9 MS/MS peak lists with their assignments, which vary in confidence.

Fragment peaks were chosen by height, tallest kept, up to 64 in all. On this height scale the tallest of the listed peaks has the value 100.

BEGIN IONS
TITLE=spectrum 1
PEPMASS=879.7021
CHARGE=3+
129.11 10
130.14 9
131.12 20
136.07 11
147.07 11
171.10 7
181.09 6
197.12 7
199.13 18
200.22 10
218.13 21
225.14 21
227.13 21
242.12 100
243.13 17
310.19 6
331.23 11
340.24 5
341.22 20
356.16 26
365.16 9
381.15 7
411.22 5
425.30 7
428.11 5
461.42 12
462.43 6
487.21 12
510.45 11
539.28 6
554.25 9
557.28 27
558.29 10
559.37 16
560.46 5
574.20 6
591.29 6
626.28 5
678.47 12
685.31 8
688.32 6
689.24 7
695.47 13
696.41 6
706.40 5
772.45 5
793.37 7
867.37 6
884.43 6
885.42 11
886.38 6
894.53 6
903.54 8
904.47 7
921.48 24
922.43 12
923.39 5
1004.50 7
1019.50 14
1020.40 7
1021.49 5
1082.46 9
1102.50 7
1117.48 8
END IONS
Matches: {"LQVPTPEEMSNLT[Phospho]PES[Phospho]S[Phospho]PELAK": 0.60, "LQVPTPEEMS[Phospho]NLTPES[Phospho]S[Phospho]PELAK": 0.30, "LQVPT[Phospho]PEEMSNLTPES[Phospho]S[Phospho]PELAK": 0.10}
The fragments leave the site open.
Precursor neutral mass: 2636.084 Da
Fragment annotation (top candidate): 129.11 -> y1-18; 147.07 -> y1; 218.13 -> y2; 225.14 -> b2-17; 242.12 -> b2; 331.23 -> y3; 341.22 -> b3; 557.28 -> y5; 558.29 -> y5 iso1; 559.37 -> y9(2+); 626.28 -> y6-98; 793.37 -> y7-98; 894.53 -> b8; 1019.50 -> y9-98; 1117.48 -> y9

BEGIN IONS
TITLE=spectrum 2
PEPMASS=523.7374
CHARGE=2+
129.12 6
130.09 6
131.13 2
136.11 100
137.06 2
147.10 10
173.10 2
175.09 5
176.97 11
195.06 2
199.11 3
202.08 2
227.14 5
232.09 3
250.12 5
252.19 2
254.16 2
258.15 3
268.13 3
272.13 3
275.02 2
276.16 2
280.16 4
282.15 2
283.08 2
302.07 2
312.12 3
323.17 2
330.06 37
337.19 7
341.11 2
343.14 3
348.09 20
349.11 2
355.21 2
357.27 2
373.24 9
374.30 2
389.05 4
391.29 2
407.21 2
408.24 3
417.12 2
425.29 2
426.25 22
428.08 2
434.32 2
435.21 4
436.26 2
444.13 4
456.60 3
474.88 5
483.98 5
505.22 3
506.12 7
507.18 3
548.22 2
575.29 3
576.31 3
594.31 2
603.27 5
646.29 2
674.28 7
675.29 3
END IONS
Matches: {"SST[Phospho]PAPPPGR": 0.60, "SS[Phospho]TPAPPPGR": 0.25, "S[Phospho]STPAPPPGR": 0.15}
The fragments leave the site open.
Precursor neutral mass: 1045.460 Da
Fragment annotation (top candidate): 147.10 -> a2; 232.09 -> y2; 258.15 -> b3-98; 312.12 -> y3-17; 355.21 -> b4-98; 408.24 -> y4-18; 426.25 -> y4; 435.21 -> b4-18; 594.31 -> y6; 603.27 -> b6-18

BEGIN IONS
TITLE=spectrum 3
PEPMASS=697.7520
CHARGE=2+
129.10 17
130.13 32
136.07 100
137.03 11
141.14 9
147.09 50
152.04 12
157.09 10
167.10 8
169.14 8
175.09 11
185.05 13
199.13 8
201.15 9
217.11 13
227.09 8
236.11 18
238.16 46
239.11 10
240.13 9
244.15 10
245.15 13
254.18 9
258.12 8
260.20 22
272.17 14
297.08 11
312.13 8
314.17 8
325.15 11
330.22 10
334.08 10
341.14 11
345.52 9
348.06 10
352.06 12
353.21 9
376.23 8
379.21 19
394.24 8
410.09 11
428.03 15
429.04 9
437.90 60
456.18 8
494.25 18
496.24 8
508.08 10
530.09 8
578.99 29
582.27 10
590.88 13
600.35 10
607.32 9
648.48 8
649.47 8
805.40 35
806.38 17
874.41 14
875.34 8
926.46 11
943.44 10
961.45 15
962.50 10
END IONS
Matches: {"S[Phospho]APSS[Phospho]PTLDCEK": 0.98}
Chemical formula: C50H85N13O27P2S
Mass error: +1.5 ppm
Explained intensity: 42%
Bonds covered: 6 of 11
Precursor neutral mass: 1393.489 Da
Fragment annotation: 129.10 -> y1-18; 130.13 -> y1-17; 141.14 -> b2-98; 147.09 -> y1; 238.16 -> b3-98; 325.15 -> b4-98; 379.21 -> y3; 394.24 -> y7-18(2+); 437.90 -> y8-98(2+); 494.25 -> y4; 578.99 -> y10(2+); 607.32 -> y5; 805.40 -> y7; 806.38 -> y7 iso1; 874.41 -> y8-98; 875.34 -> y8-98 iso1; 961.45 -> y9-98; 962.50 -> y9-98 iso1

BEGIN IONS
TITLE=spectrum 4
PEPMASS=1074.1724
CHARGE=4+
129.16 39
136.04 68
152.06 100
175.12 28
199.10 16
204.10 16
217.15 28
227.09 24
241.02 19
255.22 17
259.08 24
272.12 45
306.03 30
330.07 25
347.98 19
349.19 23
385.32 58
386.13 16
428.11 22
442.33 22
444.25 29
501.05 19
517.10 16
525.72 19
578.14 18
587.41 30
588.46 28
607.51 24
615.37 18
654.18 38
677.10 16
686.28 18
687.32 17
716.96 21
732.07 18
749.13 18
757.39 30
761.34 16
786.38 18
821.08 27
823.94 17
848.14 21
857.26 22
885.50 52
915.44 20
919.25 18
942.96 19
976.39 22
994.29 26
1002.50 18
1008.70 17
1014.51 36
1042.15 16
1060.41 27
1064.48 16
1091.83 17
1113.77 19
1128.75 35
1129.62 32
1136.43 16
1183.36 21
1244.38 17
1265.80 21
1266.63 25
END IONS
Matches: no reliable match
Precursor neutral mass: 4292.660 Da

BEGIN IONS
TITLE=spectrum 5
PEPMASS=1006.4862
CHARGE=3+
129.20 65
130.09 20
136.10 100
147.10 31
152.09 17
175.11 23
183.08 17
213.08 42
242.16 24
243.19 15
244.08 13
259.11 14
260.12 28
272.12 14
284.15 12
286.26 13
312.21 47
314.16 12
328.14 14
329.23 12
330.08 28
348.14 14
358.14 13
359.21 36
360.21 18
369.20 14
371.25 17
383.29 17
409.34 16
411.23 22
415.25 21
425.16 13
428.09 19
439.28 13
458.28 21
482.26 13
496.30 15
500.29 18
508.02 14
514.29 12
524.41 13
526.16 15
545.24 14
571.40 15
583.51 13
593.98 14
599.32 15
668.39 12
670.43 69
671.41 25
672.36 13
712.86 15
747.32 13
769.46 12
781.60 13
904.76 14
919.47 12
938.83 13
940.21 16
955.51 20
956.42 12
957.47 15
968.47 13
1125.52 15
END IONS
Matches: no confident match
Precursor neutral mass: 3016.437 Da

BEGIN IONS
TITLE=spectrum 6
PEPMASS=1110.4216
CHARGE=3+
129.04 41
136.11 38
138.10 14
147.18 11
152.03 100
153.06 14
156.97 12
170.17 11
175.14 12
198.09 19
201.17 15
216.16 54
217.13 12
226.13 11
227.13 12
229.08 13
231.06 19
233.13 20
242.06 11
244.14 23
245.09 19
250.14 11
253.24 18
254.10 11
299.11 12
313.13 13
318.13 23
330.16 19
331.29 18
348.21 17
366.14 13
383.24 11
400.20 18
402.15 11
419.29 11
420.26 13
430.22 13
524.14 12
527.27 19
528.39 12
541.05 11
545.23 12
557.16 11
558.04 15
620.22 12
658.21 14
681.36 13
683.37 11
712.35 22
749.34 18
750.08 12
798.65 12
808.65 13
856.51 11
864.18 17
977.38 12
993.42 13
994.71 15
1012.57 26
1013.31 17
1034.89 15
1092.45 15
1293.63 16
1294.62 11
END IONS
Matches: no reliable match
Precursor neutral mass: 3328.243 Da

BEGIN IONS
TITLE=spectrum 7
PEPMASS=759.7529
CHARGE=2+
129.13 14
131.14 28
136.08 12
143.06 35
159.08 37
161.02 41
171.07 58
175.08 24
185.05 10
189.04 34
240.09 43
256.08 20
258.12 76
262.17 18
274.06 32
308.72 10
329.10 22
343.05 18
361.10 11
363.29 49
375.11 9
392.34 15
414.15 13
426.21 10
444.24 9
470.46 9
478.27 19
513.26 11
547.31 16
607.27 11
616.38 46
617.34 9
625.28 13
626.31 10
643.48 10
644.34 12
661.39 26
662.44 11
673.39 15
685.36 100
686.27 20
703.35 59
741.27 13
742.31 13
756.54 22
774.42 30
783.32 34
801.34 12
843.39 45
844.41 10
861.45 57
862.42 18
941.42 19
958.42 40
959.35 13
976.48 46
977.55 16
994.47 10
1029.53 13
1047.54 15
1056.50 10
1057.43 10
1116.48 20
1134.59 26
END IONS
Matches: no confident match
Precursor neutral mass: 1517.491 Da

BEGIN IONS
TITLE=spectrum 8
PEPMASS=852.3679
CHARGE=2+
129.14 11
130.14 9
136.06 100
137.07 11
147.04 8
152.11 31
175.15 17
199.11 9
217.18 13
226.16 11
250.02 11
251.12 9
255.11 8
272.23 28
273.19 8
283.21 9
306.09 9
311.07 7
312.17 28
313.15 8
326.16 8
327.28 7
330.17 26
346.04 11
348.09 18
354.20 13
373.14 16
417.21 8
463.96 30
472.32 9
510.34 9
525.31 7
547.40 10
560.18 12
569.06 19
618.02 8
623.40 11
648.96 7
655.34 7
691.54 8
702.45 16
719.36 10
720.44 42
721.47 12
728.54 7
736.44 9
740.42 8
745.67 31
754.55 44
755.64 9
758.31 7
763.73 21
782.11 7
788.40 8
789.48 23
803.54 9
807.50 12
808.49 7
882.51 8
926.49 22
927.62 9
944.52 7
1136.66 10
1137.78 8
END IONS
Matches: {"SSGGT[Phospho]PLHS[Phospho]PLHTPR": 0.50, "S[Phospho]SGGTPLHS[Phospho]PLHTPR": 0.30, "SS[Phospho]GGTPLHS[Phospho]PLHTPR": 0.15}
The fragments leave the site open.
Precursor neutral mass: 1702.721 Da
Fragment annotation (top candidate): 147.04 -> a2; 175.15 -> y1 or b2; 255.11 -> y2-17; 272.23 -> y2; 373.14 -> y3; 463.96 -> y8-98(2+); 510.34 -> y4; 618.02 -> y10(2+); 623.40 -> y5; 702.45 -> y6-18; 719.36 -> b8-98; 720.44 -> y6; 721.47 -> y6 iso1; 789.48 -> y7-98; 803.54 -> precursor-98(2+); 926.49 -> y8-98; 927.62 -> y8-98 iso1; 1136.66 -> y10-98; 1137.78 -> y10-98 iso1

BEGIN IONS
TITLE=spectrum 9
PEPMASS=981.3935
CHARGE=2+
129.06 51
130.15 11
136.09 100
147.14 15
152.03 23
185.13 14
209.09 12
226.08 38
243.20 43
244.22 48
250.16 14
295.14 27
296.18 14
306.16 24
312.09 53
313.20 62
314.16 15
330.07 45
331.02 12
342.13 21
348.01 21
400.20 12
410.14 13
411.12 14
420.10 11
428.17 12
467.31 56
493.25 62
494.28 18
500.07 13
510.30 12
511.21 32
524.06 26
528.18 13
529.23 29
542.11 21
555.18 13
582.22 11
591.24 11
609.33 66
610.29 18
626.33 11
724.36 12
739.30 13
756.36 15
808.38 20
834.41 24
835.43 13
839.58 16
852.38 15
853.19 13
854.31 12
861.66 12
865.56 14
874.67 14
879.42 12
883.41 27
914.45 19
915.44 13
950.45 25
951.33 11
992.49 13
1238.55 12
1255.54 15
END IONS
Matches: {"KPSTPDEPASDLDT[Phospho]S[Phospho]NK": 0.60, "KPSTPDEPAS[Phospho]DLDTS[Phospho]NK": 0.15, "KPSTPDEPAS[Phospho]DLDT[Phospho]SNK": 0.10}
The fragments leave the site open.
Precursor neutral mass: 1960.772 Da
Fragment annotation (top candidate): 129.06 -> y1-18; 147.14 -> y1; 209.09 -> b2-17; 226.08 -> b2; 243.20 -> y2-18; 295.14 -> b3-18; 313.20 -> b3; 330.07 -> y3-98; 410.14 -> y3-18; 411.12 -> y3-17; 428.17 -> y3; 493.25 -> b5-18; 511.21 -> b5 or y4-98; 609.33 -> y4 or b6-17; 626.33 -> b6; 724.36 -> y5; 739.30 -> y6-98; 834.41 -> b8-18; 835.43 -> b8-18 iso1; 852.38 -> b8; 992.49 -> b10-18; 1238.55 -> b12 or y11-98

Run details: Organism(s): Mus musculus. Acquisition was done on Orbitrap Fusion Lumos. The fragment scans are low resolution (about ±0.5 m/z).